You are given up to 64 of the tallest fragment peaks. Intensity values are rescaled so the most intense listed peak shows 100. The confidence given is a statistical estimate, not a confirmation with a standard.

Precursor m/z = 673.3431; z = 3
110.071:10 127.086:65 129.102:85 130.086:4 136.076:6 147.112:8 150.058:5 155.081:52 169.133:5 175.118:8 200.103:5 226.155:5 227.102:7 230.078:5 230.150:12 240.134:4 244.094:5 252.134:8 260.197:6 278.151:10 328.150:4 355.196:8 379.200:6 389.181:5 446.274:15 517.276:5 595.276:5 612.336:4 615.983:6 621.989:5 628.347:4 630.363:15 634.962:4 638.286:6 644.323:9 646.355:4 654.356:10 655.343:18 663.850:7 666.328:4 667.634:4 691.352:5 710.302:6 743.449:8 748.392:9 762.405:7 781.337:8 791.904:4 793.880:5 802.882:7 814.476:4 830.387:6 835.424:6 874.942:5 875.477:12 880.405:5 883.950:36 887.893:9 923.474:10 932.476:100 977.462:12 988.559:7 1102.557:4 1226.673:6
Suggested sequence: GPPPSSPGDHTLLANSTELK [0.99]
PTMs: none
Monoisotopic mass: 2017.0116 Da
Mass error: -2.1 ppm
Bond coverage: 11 of 19
Protein: Calmin (Clmn, Q8C5W0)
Location: 532-551
Observed mass: 2017.007 Da
Stretches of unproven order: G1-P2, P7-D9, H10-T11, A14-E18
Ion assignments:
147.112,y1
260.197,y2
762.405,y7
875.477,y8
988.559,y9
1226.673,y11
748.392,y14++
791.904,y15++
835.424,y16++
883.950,y17++
932.476,y18++
621.989,y18+++
155.081,b2
252.134,b3
129.102,y1-H2O
130.086,y1-NH3
874.942,y17-H2O++
923.474,y18-H2O++
127.086,a2
379.200,internal PPPS
110.071,Imm-H

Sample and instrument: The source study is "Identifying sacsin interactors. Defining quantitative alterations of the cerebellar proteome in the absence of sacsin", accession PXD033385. Species in the dataset: Homo sapiens and Mus musculus. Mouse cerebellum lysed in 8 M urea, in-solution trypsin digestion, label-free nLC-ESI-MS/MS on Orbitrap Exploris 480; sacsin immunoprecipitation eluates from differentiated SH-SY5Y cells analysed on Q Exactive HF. Experimental condition: strain: C57BL/6; material: cerebellum; genotype: Sacs knockout; extract: whole tissue lysate (8 M urea); method: Orbitrap Exploris 480. The digestion used trypsin. The spectra were recorded with HCD fragmentation.